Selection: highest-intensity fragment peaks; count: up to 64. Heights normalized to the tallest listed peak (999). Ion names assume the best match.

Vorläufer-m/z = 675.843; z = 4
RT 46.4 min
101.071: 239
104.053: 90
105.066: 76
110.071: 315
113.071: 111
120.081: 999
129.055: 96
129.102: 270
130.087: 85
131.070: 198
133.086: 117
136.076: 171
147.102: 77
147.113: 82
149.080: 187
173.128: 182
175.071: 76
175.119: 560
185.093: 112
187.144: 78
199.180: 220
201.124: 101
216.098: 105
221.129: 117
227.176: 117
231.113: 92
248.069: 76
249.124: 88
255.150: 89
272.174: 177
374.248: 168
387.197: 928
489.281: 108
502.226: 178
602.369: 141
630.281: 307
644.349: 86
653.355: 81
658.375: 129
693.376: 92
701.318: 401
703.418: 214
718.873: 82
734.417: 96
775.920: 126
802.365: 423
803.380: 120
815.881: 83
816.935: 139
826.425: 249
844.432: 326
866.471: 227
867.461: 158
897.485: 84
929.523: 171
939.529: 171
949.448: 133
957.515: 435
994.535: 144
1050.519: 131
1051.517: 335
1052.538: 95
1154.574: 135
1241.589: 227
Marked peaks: 175.119: y1 +R; 374.248: y3 +AK; 489.281: y4 +D; 602.369: y5 +L; 703.418: y6 +T; 866.471: y7 +Y; 994.535: y8 +Q; 1154.574: y9 +C[Carbamidomethyl]; 1241.589: y10 +S; 815.881: y14^2; 844.432: b8; 957.515: b9 +L; 826.425: b8-H2O; 929.523: a9; 101.071: immonium Q; 104.053: immonium M; 136.076: immonium Y
Hits:
1. GMTRPLSTLISSSQSC[Carbamidomethyl]QYTLDAKR 99%
Modifications: carbamidomethylation on C16
Elemental formula: C112H190N34O39S2
Calculated monoisotopic mass: 2699.3371 Da
Bond coverage: 12 of 23
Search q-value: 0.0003
Protein: Apolipoprotein B-100 (APOB, P04114)
Organism: Homo sapiens
Residues the ladder does not order: G1-T8, S11-Q14, A22-K23

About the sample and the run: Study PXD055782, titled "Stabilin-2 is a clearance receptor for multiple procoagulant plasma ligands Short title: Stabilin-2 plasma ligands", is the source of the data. Sample: Homo sapiens. Sample details: material: cultured cells incubated with human plasma; treatment: human plasma and biotin (TurboID proximity labeling); extract: streptavidin pull-down of biotinylated proteins. Proteolysis: trypsin. The fragmentation method was HCD, and the measurements were made on Q Exactive.